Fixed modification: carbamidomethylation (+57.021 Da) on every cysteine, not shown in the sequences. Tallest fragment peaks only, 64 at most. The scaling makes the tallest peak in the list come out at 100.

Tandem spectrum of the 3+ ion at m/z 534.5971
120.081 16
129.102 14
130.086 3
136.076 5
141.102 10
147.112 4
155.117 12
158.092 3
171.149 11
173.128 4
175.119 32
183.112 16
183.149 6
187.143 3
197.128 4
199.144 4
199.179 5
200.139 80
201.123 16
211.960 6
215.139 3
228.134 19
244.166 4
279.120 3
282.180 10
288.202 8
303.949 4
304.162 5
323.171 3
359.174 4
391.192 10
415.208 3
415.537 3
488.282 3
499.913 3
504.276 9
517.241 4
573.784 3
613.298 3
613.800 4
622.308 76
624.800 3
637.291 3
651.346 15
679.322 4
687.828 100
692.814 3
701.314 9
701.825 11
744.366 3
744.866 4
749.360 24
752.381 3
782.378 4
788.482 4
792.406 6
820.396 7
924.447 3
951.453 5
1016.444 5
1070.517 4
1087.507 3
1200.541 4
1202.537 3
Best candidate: no confident match

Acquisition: Sample origin: Mus musculus. Cleaved with trypsin. Acquisition details: instrument Q Exactive HF, fragmentation HCD.